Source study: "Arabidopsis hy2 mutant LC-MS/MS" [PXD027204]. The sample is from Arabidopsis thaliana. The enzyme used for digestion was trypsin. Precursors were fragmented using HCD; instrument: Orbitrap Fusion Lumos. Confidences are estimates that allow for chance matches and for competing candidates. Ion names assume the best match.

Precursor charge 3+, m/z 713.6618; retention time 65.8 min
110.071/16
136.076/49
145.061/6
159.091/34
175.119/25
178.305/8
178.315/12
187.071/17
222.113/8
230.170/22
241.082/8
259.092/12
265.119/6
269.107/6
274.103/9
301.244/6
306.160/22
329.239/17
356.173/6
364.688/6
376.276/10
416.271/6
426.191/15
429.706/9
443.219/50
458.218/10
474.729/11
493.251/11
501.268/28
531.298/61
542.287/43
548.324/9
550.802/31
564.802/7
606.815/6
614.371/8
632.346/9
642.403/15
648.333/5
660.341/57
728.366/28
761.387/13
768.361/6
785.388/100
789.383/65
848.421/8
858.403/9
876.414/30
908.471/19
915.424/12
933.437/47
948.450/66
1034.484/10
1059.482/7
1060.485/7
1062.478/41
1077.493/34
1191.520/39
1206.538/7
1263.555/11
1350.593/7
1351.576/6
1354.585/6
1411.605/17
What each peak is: immonium H (110.071), immonium Y (136.076), int SG (145.061), immonium W (159.091), y(1) (175.119), int GE (187.071), y(3)^2 (222.113), tag ion (230.170), int EE-H2O (241.082), int EE (259.092), int HM (269.107), int ESG (274.103), a(1) (301.244), y(2) (306.160), b(1) (329.239), y(5)-NH3^2 (356.173), y(5)^2 (364.688), b(2) (416.271), y(3)-NH3 (426.191), y(3) (443.219), y(7)^2 (474.729), b(3) (531.298), y(4) (542.287), a(4) (632.346), b(4) (660.341), y(5) (728.366), a(5) (761.387), y(6)-NH3 (768.361), y(6) (785.388), b(5) (789.383), a(6) (848.421), b(6)-H2O (858.403), b(6) (876.414), b(7)-H2O (915.424), b(7) (933.437), y(7) (948.450), a(8) (1034.484), y(8)-H2O (1059.482), y(8)-H2O isotope (1060.485), b(8) (1062.478), y(8) (1077.493), b(9) (1191.520), y(9) (1206.538), y(10) (1263.555), y(11) (1350.593), b(10) (1354.585), b(11) (1411.605)
Likeliest peptide: [TMT6plex]-VSDEESGEEYGWVHMR (prob. 0.99)
Elemental formula: C89[13C]4H136N23[15N]O32S; Theoretical neutral mass: 2137.9578 Da; Intensity explained: 85%; Precursor neutral mass: 2137.964 Da; Order not fixed by the main ion series: none